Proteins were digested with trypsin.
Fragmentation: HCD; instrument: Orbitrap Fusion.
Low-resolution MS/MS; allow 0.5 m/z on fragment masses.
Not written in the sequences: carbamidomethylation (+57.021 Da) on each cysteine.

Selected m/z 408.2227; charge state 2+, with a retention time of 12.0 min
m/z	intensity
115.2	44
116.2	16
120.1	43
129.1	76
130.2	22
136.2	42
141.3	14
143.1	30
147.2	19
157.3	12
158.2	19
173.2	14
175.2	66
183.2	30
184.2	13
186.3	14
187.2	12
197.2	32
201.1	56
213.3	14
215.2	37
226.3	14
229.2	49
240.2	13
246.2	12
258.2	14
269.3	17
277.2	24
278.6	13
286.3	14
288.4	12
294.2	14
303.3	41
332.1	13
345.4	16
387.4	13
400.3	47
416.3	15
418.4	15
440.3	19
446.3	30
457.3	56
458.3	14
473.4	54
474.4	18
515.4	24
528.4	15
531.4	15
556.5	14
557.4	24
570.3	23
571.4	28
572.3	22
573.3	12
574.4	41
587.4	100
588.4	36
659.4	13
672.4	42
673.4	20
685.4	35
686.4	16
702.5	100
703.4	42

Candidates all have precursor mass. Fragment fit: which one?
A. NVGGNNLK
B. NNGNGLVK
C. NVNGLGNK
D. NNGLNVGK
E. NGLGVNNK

The answer is B.

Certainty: 0.98
Labelled peaks: 147.2 is y1; 246.2 is y2; 416.3 is y4; 587.4 is y6; 229.2 is b2; 286.3 is b3; 400.3 is b4; 457.3 is b5; 570.3 is b6; 129.1 is y1-H2O; 269.3 is b3-NH3; 440.3 is b5-NH3; 201.1 is a2; 258.2 is a3; 458.3 is b5 isotope; 588.4 is y6 isotope